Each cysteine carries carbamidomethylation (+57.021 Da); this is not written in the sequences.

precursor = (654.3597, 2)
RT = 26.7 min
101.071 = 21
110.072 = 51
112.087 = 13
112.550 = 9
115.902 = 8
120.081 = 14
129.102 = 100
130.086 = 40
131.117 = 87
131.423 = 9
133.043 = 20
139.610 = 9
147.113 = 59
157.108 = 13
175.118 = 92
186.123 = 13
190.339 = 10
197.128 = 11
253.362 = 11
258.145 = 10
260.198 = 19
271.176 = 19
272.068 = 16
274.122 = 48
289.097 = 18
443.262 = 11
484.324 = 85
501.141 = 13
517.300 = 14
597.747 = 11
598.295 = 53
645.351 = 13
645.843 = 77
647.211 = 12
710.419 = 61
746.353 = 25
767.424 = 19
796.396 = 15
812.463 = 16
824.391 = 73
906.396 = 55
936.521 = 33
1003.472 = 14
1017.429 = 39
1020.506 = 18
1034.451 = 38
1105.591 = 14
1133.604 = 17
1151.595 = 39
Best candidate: RSQPEPEPVIR 99%
Monoisotopic mass: 1306.6993 Da
Mass error: +4.2 ppm
Share of listed intensity explained: 45%
Backbone bonds with an ion: 6 of 10
Observed mass: 1306.705 Da
Order not fixed by the main ion series: S2-Q3, P4-E5, P6-E7, P8-V9
Marked peaks: {"immonium Q": 101.071, "immonium R-NH3": 112.087, "y1-H2O": 157.108, "y1": 175.118, "int(PV)": 197.128, "y2-NH3": 271.176, "y4": 484.324, "b5": 598.295, "p-H2O 2+": 645.351, "p-NH3 2+": 645.843, "y6": 710.419, "a7": 796.396, "b7": 824.391, "y8": 936.521, "b9-NH3": 1003.472, "b9": 1020.506, "b10": 1133.604, "y10": 1151.595}

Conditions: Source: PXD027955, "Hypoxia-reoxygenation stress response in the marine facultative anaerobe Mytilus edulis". Organism(s): Mytilus edulis. The sample: material: digestive gland mitochondria; extract: phosphoprotein enrichment; treatment: normoxic control. Protein digestion was performed with trypsin. The mass spectrometer used for acquisition was Q Exactive.